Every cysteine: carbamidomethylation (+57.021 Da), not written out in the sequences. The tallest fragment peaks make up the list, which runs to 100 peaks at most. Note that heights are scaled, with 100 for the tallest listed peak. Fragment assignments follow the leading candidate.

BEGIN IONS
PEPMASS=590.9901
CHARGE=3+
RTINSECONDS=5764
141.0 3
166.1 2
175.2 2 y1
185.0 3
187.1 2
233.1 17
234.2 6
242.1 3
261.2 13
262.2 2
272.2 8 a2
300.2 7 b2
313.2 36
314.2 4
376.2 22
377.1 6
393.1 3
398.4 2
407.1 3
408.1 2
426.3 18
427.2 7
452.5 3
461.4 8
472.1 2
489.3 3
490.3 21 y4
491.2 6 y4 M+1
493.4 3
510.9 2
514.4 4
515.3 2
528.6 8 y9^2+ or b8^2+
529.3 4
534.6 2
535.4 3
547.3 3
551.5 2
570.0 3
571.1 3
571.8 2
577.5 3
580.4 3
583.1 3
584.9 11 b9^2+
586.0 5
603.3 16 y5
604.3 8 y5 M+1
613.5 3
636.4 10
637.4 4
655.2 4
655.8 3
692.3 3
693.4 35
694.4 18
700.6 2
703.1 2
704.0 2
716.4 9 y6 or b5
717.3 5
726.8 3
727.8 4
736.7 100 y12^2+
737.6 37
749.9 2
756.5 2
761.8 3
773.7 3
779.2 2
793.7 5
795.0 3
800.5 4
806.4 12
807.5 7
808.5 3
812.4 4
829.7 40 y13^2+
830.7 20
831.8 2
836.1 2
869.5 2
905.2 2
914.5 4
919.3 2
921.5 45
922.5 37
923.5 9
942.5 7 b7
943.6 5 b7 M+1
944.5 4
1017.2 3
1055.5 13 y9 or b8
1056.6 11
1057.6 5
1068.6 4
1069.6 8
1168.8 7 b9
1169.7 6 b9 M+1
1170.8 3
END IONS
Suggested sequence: LWYRPPELLLGEER
Probability correct: 99%
Chemical formula: C83H127N21O22
Monoisotopic mass: 1769.9465 Da
Error: +1.1 ppm
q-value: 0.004
Measured neutral mass: 1769.948 Da
Order not fixed by the main ion series: Y3-E7, G11-E13

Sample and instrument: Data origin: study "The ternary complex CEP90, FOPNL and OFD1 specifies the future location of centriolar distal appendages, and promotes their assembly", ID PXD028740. Sample from Homo sapiens. Sample details: strain: HEK293 Flp-In T-REx; material: centrosome-nucleus complexes; extract: streptavidin pull-down (BioID). Cleavage enzyme: trypsin. Data were collected with CID fragmentation on Orbitrap Fusion. Low-resolution MS/MS; allow 0.5 m/z on fragment masses.